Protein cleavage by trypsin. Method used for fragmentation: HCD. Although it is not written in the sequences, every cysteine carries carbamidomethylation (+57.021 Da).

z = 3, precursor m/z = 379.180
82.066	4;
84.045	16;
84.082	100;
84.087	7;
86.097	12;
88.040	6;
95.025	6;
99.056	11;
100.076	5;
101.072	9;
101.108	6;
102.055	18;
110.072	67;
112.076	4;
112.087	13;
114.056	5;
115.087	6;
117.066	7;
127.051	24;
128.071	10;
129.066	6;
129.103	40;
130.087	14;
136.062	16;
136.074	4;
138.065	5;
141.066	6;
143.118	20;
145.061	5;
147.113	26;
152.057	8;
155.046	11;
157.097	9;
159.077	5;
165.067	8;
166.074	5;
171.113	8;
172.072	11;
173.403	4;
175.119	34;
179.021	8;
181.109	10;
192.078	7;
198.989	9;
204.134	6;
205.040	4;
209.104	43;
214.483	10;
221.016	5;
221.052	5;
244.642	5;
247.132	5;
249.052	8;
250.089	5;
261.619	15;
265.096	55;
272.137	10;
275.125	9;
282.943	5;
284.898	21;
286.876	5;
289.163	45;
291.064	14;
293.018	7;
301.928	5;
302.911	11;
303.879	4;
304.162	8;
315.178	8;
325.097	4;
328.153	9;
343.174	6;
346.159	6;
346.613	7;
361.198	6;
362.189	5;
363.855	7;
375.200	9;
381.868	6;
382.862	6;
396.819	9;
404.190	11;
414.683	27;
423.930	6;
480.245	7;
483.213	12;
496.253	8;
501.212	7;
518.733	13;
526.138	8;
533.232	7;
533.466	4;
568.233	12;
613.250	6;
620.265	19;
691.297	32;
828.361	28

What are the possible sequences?
1) VAHHASEN(+0.98)NR: 0.98

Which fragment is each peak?
E-H2O immonium = 84.05, E immonium = 102.06, H immonium = 110.07, R-NH3 immonium = 112.09, a2+ = 143.12, b2+ = 171.11, y1+ = 175.12, y2-NH3+ = 272.14, y2+ = 289.16, y9+++ = 346.16, y3+ = 404.19, y7++ = 414.68, y8++ = 483.21, y9++ = 518.73, y4+ = 533.23, y5+ = 620.27, y6+ = 691.30, y7+ = 828.36